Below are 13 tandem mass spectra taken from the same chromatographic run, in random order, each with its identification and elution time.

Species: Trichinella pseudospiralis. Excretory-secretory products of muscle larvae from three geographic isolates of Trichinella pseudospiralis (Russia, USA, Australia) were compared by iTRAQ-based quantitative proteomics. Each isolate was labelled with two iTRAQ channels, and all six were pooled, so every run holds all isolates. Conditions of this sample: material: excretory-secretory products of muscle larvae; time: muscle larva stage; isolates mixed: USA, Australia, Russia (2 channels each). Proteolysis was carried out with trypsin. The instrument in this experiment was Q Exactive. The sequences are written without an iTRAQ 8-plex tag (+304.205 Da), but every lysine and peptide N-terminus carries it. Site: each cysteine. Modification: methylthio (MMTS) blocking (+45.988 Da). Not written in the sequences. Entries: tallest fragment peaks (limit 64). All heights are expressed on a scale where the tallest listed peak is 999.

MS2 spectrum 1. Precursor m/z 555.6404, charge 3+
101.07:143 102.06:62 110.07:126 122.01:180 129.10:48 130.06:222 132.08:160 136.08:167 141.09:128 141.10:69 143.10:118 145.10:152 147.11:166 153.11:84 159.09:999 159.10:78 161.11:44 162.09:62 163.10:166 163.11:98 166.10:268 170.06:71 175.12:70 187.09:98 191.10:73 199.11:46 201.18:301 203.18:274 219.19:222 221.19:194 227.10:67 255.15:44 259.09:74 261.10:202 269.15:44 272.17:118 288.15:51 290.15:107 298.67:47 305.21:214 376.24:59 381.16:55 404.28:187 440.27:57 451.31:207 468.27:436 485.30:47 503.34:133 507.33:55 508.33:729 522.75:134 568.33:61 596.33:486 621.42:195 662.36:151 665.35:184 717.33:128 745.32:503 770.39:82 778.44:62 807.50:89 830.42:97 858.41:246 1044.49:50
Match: YQCIWIGK, 0.99
Assigned peaks: 451.31 y1; 508.33 y2; 621.42 y3; 807.50 y4; 468.27 b1; 596.33 b2; 745.32 b3; 858.41 b4; 1044.49 b5; 440.27 a1; 568.33 a2; 717.33 a3; 830.42 a4; 101.07 Imm-Q; 136.08 Imm-Y; 159.09 Imm-W; 305.21 intact tag
tR = 48.6 min

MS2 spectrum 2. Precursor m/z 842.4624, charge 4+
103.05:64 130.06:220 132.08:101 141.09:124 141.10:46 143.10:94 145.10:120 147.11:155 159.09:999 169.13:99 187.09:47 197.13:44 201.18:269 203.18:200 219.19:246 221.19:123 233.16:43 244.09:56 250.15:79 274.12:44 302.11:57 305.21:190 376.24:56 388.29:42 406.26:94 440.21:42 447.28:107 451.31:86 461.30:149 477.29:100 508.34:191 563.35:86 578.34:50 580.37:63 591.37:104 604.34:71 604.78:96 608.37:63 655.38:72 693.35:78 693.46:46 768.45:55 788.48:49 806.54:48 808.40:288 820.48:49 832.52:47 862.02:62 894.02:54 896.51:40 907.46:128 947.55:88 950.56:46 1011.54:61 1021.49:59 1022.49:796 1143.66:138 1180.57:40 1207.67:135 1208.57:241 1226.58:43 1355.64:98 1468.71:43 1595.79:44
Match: TATDDVDWFLLFKPVNQLM[Oxidation]GK, 0.99
Assigned peaks: 451.31 y1; 508.34 y2; 655.38 y3; 768.45 y4; 896.51 y5; 406.26 b1; 477.29 b2; 578.34 b3; 808.40 b5; 907.46 b6; 1022.49 b7; 1208.57 b8; 1355.64 b9; 1468.71 b10; 591.37 y3-CH4SO; 1180.57 a8; 169.13 int(PV-CO); 197.13 int(PV); 274.12 int(DW-CO); 302.11 int(DW); 580.37 int(FK); 693.46 int(LFK); 806.54 int(LLFK); 159.09 Imm-W; 305.21 intact tag
tR = 52.9 min

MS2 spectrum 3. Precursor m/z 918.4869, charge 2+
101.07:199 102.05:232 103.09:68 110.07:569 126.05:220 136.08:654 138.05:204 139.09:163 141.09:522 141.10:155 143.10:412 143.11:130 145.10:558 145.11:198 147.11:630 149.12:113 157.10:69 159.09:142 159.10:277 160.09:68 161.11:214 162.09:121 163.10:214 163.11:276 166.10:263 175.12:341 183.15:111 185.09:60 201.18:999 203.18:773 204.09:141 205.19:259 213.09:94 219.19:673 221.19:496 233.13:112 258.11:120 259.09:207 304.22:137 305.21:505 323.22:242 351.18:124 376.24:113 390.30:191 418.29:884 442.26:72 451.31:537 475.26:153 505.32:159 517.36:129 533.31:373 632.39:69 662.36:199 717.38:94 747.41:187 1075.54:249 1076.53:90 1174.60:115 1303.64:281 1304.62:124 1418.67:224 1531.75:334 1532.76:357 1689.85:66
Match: LDEVTQELEATQR, 0.99
Assigned peaks: 175.12 y1; 475.26 y4; 717.38 y6; 1075.54 y9; 1174.60 y10; 1303.64 y11; 1418.67 y12; 418.29 b1; 533.31 b2; 662.36 b3; 390.30 a1; 505.32 a2; 101.07 Imm-Q; 102.05 Imm-E
tR = 49.2 min

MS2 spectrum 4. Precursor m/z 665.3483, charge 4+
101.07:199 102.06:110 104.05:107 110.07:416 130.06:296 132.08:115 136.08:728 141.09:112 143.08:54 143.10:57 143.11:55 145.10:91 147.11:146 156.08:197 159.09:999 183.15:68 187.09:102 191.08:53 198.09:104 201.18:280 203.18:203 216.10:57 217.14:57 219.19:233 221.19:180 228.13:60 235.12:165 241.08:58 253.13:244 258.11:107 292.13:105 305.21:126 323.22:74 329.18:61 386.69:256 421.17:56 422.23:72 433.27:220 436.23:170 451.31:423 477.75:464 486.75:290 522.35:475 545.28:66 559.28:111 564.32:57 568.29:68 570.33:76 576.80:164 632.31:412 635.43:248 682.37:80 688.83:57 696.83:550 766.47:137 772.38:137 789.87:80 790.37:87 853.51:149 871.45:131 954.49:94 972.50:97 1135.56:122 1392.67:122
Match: QHSDVTYQEWVQSMLAK, 0.99
Assigned peaks: 451.31 y1; 522.35 y2; 635.43 y3; 766.47 y4; 853.51 y5; 433.27 b1; 570.33 b2; 329.18 b3^2; 772.38 b4; 386.69 b4^2; 871.45 b5; 436.23 b5^2; 972.50 b6; 486.75 b6^2; 1135.56 b7; 568.29 b7^2; 632.31 b8^2; 1392.67 b9; 696.83 b9^2; 789.87 b10^2; 954.49 b6-H2O; 477.75 b6-H2O^2; 559.28 b7-H2O^2; 198.09 int(QS-H2O); 216.10 int(QS); 228.13 int(VQ); 258.11 int(QE); 292.13 int(YQ); 421.17 int(YQE); 101.07 Imm-Q; 102.06 Imm-E; 104.05 Imm-M; 110.07 Imm-H; 136.08 Imm-Y; 159.09 Imm-W; 305.21 intact tag; 790.37 b10^2 M+1
tR = 44.4 min

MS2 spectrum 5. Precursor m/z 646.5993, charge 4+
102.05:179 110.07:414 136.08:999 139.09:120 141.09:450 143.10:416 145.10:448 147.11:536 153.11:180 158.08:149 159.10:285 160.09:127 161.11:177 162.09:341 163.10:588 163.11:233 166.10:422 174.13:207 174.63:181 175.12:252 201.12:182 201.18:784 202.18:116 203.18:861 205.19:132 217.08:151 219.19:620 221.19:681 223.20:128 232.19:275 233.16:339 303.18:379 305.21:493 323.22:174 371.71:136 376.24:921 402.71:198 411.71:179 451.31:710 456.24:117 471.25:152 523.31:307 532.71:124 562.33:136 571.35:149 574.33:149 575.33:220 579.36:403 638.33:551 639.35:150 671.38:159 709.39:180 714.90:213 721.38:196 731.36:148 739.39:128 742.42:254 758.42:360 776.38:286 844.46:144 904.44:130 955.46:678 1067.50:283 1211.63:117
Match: AFDTTDLSSAEKEEK, 0.99
Assigned peaks: 451.31 y1; 709.39 y3; 571.35 y4^2; 671.38 y6^2; 714.90 y7^2; 758.42 y8^2; 376.24 b1; 523.31 b2; 638.33 b3; 739.39 b4; 955.46 b6; 721.38 b4-H2O; 102.05 Imm-E; 305.21 intact tag
tR = 33.0 min

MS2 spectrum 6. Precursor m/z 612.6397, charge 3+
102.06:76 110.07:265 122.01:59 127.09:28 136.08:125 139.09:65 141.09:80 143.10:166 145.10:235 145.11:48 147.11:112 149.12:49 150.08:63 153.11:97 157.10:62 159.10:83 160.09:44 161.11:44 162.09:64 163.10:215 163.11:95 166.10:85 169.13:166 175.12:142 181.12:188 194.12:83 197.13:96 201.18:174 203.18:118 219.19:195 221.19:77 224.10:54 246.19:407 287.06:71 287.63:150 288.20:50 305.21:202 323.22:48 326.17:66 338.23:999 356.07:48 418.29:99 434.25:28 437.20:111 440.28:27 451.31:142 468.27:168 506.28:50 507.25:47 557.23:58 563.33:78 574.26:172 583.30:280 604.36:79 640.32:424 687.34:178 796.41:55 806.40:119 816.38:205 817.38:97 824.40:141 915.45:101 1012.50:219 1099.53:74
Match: YDGPSPVEIHCIR, 0.99
Assigned peaks: 175.12 y1; 288.20 y2; 437.20 y3; 574.26 y4; 287.63 y4^2; 687.34 y5; 816.38 y6; 915.45 y7; 1012.50 y8; 1099.53 y9; 468.27 b1; 583.30 b2; 640.32 b3; 824.40 b5; 557.23 y4-NH3; 806.40 b5-H2O; 440.28 a1; 796.41 a5; 326.17 int(PVE); 102.06 Imm-E; 110.07 Imm-H; 136.08 Imm-Y
tR = 40.0 min

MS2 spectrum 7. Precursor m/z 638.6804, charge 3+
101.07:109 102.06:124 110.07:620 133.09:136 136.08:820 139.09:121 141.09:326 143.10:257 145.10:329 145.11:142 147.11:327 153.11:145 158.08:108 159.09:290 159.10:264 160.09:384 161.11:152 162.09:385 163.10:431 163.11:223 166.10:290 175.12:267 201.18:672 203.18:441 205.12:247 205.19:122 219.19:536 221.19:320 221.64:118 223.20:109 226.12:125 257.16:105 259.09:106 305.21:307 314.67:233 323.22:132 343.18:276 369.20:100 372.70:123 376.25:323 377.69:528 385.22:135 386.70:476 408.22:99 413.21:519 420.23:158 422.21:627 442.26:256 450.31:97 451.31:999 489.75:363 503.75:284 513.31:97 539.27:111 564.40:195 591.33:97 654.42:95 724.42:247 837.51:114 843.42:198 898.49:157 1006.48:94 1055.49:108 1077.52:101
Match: AHDGSAYALSWK, 0.99
Assigned peaks: 451.31 y1; 724.42 y3; 837.51 y4; 376.25 b1; 513.31 b2; 257.16 b2^2; 314.67 b3^2; 343.18 b4^2; 386.70 b5^2; 843.42 b6; 422.21 b6^2; 1006.48 b7; 503.75 b7^2; 1077.52 b8; 539.27 b8^2; 377.69 b5-H2O^2; 413.21 b6-H2O^2; 110.07 Imm-H; 136.08 Imm-Y; 159.09 Imm-W
tR = 34.0 min

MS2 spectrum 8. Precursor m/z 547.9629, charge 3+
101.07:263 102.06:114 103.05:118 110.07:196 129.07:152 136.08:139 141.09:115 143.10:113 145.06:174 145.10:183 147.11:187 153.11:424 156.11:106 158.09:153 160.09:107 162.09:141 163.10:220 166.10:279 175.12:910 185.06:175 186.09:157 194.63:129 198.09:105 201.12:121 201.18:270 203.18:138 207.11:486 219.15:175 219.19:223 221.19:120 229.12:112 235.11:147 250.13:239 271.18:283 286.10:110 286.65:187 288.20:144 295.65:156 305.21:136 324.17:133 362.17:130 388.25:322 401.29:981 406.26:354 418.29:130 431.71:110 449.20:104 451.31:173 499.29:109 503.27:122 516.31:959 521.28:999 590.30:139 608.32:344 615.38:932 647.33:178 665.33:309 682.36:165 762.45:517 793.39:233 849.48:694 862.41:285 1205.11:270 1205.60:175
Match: TDSGQSFVDLLR, 0.99
Assigned peaks: 175.12 y1; 288.20 y2; 401.29 y3; 516.31 y4; 615.38 y5; 762.45 y6; 849.48 y7; 406.26 b1; 521.28 b2; 608.32 b3; 665.33 b4; 793.39 b5; 158.09 y1-NH3; 271.18 y2-NH3; 499.29 y4-NH3; 503.27 b2-H2O; 590.30 b3-H2O; 647.33 b4-H2O; 862.41 b6-H2O; 145.06 int(SG); 186.09 int(GQ); 201.12 int(DL-CO); 207.11 int(SF-CO); 229.12 int(DL); 235.11 int(SF); 362.17 int(FVD); 449.20 int(SFVD); 101.07 Imm-Q
tR = 47.0 min

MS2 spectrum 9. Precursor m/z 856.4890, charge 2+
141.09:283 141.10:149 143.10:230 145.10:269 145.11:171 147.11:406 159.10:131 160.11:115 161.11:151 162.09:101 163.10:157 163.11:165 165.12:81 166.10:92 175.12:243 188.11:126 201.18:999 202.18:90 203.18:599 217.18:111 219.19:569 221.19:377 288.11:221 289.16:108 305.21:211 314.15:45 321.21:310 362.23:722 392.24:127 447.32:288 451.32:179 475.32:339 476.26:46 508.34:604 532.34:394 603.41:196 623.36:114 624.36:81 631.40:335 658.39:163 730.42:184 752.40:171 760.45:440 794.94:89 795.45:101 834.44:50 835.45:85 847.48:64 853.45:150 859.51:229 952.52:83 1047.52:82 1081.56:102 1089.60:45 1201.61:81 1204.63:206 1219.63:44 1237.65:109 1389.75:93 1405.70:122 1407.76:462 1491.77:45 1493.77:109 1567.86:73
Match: GLGVEVTEDGK, 0.99
Assigned peaks: 451.32 y1; 508.34 y2; 623.36 y3; 752.40 y4; 853.45 y5; 952.52 y6; 1081.56 y7; 1237.65 y9; 362.23 b1; 475.32 b2; 532.34 b3; 631.40 b4; 760.45 b5; 859.51 b6; 1089.60 b8; 1204.63 b9; 835.45 y5-H2O; 1219.63 y9-H2O; 447.32 a2; 603.41 a4; 847.48 precursor-H2O^2; 305.21 intact tag
tR = 30.9 min

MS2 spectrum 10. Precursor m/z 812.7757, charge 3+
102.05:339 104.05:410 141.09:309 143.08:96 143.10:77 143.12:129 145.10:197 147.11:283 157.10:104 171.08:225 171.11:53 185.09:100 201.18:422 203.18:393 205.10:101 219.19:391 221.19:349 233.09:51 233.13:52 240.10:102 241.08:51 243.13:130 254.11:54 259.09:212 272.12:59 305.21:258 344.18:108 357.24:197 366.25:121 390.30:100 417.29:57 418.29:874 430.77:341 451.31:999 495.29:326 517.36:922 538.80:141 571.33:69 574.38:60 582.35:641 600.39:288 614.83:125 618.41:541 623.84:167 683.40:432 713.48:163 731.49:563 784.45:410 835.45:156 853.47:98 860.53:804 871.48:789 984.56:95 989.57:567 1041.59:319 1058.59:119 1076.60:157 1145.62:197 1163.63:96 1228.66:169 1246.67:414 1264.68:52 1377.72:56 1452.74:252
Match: LVTLEESSTMGISTTMK, 0.99
Assigned peaks: 451.31 y1; 582.35 y2; 683.40 y3; 784.45 y4; 871.48 y5; 984.56 y6; 1041.59 y7; 418.29 b1; 517.36 b2; 618.41 b3; 731.49 b4; 860.53 b5; 989.57 b6; 1076.60 b7; 1163.63 b8; 1264.68 b9; 1452.74 b11; 853.47 y5-H2O; 600.39 b3-H2O; 713.48 b4-H2O; 1058.59 b7-H2O; 1145.62 b8-H2O; 1246.67 b9-H2O; 1377.72 b10-H2O; 390.30 a1; 143.12 int(GI-CO); 171.11 int(GI); 205.10 int(TM-CO); 233.09 int(TM); 241.08 int(EE-H2O); 243.13 int(LE); 259.09 int(EE); 344.18 int(TLE); 102.05 Imm-E; 104.05 Imm-M
tR = 60.8 min

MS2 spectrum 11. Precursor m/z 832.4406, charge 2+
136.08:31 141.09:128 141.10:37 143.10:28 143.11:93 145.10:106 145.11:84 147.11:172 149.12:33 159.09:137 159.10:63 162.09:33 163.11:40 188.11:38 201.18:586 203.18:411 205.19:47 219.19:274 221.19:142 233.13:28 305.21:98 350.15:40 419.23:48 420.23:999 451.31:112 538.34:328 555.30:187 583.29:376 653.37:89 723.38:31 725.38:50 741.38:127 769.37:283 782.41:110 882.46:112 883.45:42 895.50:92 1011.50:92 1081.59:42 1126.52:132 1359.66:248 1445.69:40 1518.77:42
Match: DYWLEDSK, 0.99
Assigned peaks: 451.31 y1; 538.34 y2; 653.37 y3; 782.41 y4; 895.50 y5; 1081.59 y6; 420.23 b1; 583.29 b2; 769.37 b3; 882.46 b4; 1011.50 b5; 1126.52 b6; 555.30 a2; 741.38 a3; 350.15 int(YW); 136.08 Imm-Y; 159.09 Imm-W; 305.21 intact tag
tR = 37.2 min

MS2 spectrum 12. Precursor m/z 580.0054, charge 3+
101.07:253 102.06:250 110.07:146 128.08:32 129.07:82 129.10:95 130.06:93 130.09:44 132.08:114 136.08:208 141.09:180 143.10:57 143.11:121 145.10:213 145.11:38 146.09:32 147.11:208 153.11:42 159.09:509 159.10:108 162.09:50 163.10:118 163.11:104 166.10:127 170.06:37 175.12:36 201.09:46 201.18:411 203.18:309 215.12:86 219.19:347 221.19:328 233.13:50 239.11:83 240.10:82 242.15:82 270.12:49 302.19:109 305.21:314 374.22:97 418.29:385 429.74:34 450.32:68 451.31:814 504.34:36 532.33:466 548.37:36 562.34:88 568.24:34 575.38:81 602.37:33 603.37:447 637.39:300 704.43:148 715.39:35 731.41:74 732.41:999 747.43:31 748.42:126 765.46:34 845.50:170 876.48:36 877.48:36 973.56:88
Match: LNAEIQQWK, 0.99
Assigned peaks: 451.31 y1; 637.39 y2; 765.46 y3; 418.29 b1; 532.33 b2; 603.37 b3; 732.41 b4; 845.50 b5; 973.56 b6; 748.42 y3-NH3; 876.48 y4-NH3; 715.39 b4-NH3; 504.34 a2; 575.38 a3; 201.09 int(AE); 242.15 int(IQ); 101.07 Imm-Q; 102.06 Imm-E; 159.09 Imm-W; 877.48 y4-NH3 M+1
tR = 42.4 min

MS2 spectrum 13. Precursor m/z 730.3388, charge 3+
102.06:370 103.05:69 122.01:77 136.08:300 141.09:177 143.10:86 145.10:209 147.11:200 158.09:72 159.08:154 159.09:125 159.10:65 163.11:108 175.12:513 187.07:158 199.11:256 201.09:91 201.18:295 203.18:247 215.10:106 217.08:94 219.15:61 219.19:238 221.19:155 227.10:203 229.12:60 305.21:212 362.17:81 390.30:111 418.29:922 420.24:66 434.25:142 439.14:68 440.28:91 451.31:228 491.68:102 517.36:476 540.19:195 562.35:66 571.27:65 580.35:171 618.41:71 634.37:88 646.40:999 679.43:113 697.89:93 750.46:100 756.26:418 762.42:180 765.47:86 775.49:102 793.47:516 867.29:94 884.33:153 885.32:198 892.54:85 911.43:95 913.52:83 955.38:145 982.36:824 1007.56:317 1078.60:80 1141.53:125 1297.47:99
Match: LVEFVDAEPESETCDR, 0.99
Assigned peaks: 175.12 y1; 439.14 y3; 540.19 y4; 756.26 y6; 885.32 y7; 982.36 y8; 491.68 y8^2; 1297.47 y11; 418.29 b1; 517.36 b2; 646.40 b3; 793.47 b4; 892.54 b5; 1007.56 b6; 1078.60 b7; 158.09 y1-NH3; 867.29 y7-H2O; 390.30 a1; 618.41 a3; 159.08 int(DA-CO); 187.07 int(DA); 199.11 int(EP-CO); 201.09 int(AE); 215.10 int(VD); 217.08 int(ES); 227.10 int(EP); 229.12 int(VE); 362.17 int(FVD); 102.06 Imm-E
tR = 50.1 min